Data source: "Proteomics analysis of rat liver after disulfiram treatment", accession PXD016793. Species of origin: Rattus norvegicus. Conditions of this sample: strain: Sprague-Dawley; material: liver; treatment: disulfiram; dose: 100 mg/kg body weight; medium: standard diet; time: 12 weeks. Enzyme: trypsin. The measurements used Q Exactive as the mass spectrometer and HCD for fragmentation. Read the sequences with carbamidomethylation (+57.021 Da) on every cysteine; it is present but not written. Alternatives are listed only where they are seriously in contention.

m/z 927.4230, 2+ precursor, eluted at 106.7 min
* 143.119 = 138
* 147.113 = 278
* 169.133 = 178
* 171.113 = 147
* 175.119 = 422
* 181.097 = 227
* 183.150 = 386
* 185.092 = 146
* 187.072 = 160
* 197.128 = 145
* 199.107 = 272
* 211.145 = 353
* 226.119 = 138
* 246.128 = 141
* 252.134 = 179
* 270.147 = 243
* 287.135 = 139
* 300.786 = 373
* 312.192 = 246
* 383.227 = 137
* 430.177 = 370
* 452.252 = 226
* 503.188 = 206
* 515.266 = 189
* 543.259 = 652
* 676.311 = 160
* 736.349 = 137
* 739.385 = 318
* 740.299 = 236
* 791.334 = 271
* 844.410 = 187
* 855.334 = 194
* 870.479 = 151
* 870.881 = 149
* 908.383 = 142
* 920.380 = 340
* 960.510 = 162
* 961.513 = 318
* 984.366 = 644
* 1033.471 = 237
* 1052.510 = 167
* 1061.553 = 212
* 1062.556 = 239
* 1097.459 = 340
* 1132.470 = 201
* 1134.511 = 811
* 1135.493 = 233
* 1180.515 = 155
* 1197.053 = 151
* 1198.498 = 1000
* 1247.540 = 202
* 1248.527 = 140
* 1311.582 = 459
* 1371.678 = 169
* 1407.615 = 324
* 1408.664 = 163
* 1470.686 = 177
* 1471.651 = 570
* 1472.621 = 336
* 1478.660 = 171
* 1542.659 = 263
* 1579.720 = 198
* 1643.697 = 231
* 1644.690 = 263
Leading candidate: IPTACITIEDAEM[+15.9949]MSR, more likely than not or IPTACITIEDAEMM[+15.9949]SR, less likely
The site of the modification is ambiguous.
Peak annotations for the leading candidate: {"y_1": 175.119, "y_6": 740.299, "y_7": 855.334, "y_8": 984.366, "y_9": 1097.459, "y_10": 1198.498, "y_11": 1311.582, "y_12": 1471.651, "y_13": 1542.659, "y_14": 1643.697, "y_15++": 870.881, "b_2": 211.145, "b_3": 312.192, "b_4": 383.227, "b_5": 543.259, "b_8": 870.479, "y_6-CH4SO": 676.311, "y_7-CH4SO": 791.334, "y_8-CH4SO": 920.380, "y_10-CH4SO": 1134.511, "y_10-H2O": 1180.515, "y_12-CH4SO": 1407.615, "y_13-CH4SO": 1478.660, "b_7-H2O": 739.385, "a_2": 183.150, "a_5": 515.266, "int(PT-CO)": 171.113, "int(PT-H2O)": 181.097, "int(DA)": 187.072, "int(PT)": 199.107, "int(PTA-H2O)": 252.134, "int(PTA)": 270.147, "int(PTAC)": 430.177, "y_14 M+1": 1644.690}